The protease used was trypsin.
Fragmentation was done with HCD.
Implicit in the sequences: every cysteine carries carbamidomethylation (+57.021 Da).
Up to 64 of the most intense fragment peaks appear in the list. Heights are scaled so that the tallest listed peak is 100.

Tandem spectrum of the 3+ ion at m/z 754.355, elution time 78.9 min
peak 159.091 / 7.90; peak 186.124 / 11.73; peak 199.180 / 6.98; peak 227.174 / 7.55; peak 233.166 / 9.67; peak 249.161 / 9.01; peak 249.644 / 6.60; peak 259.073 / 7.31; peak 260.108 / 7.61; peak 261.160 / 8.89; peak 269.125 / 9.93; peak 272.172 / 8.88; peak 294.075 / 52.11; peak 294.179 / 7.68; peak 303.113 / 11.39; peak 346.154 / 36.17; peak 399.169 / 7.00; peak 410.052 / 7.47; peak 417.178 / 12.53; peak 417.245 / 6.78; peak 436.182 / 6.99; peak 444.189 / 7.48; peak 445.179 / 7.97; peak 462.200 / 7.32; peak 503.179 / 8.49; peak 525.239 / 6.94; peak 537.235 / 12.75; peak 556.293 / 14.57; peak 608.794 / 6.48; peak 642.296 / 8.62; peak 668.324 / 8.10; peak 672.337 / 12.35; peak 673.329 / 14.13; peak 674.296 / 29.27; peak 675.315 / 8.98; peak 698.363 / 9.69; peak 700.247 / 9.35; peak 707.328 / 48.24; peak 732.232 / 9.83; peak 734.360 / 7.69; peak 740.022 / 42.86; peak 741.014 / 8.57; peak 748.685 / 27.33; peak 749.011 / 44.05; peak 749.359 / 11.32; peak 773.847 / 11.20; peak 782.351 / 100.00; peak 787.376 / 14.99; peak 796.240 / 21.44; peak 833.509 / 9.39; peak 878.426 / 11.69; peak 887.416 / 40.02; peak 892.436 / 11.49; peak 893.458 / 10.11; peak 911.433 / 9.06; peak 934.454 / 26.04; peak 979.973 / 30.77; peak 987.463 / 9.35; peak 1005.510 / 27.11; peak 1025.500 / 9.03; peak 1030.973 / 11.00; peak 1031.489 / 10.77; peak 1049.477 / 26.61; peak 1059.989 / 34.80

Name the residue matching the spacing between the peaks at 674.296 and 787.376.
The observed gap, 113.080, agrees with the residue mass of leucine or isoleucine (L/I), 113.084.

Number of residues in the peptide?
Number of residues: 19.

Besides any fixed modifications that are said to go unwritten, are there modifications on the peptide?
Yes. To be listed: carbamylation on the N-terminus.

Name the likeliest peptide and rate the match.
[Carbamyl]-VCGKPLPCGSLDFIHTCEK
Posterior probability: 99%

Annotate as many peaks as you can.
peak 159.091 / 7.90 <unknown>; peak 186.124 / 11.73 <unknown>; peak 199.180 / 6.98 <unknown>; peak 227.174 / 7.55 <unknown>; peak 233.166 / 9.67 <unknown>; peak 249.161 / 9.01 <unknown>; peak 249.644 / 6.60 <unknown>; peak 259.073 / 7.31 <unknown>; peak 260.108 / 7.61 <unknown>; peak 261.160 / 8.89 <unknown>; peak 269.125 / 9.93 <y4(2+)>; peak 272.172 / 8.88 <unknown>; peak 294.075 / 52.11 <unknown>; peak 294.179 / 7.68 <unknown>; peak 303.113 / 11.39 <b2>; peak 346.154 / 36.17 <internal-CGK>; peak 399.169 / 7.00 <unknown>; peak 410.052 / 7.47 <unknown>; peak 417.178 / 12.53 <unknown>; peak 417.245 / 6.78 <unknown>; peak 436.182 / 6.99 <y3>; peak 444.189 / 7.48 <unknown>; peak 445.179 / 7.97 <unknown>; peak 462.200 / 7.32 <unknown>; peak 503.179 / 8.49 <unknown>; peak 525.239 / 6.94 <y8(2+)>; peak 537.235 / 12.75 <y4>; peak 556.293 / 14.57 <unknown>; peak 608.794 / 6.48 <unknown>; peak 642.296 / 8.62 <unknown>; peak 668.324 / 8.10 <unknown>; peak 672.337 / 12.35 <unknown>; peak 673.329 / 14.13 <unknown>; peak 674.296 / 29.27 <y5>; peak 675.315 / 8.98 <unknown>; peak 698.363 / 9.69 <b6>; peak 700.247 / 9.35 <unknown>; peak 707.328 / 48.24 <unknown>; peak 732.232 / 9.83 <unknown>; peak 734.360 / 7.69 <unknown>; peak 740.022 / 42.86 <unknown>; peak 741.014 / 8.57 <unknown>; peak 748.685 / 27.33 <p-NH3(3+)>; peak 749.011 / 44.05 <unknown>; peak 749.359 / 11.32 <unknown>; peak 773.847 / 11.20 <y13-NH3(2+)>; peak 782.351 / 100.00 <y13(2+)>; peak 787.376 / 14.99 <y6>; peak 796.240 / 21.44 <unknown>; peak 833.509 / 9.39 <unknown>; peak 878.426 / 11.69 <y15-H2O(2+)>; peak 887.416 / 40.02 <y15(2+)>; peak 892.436 / 11.49 <unknown>; peak 893.458 / 10.11 <unknown>; peak 911.433 / 9.06 <unknown>; peak 934.454 / 26.04 <y7>; peak 979.973 / 30.77 <y17(2+)>; peak 987.463 / 9.35 <unknown>; peak 1005.510 / 27.11 <unknown>; peak 1025.500 / 9.03 <unknown>; peak 1030.973 / 11.00 <unknown>; peak 1031.489 / 10.77 <unknown>; peak 1049.477 / 26.61 <y8>; peak 1059.989 / 34.80 <y18(2+)>

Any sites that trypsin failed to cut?
None were missed.

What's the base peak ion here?
It is y13(2+) at m/z 782.351: the last 13 residues (PCGSLDFIHTCEK), charge 2+.

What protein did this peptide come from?
Transcriptional repressor NF-X1 (NFX1, Q12986), residues 625 to 643.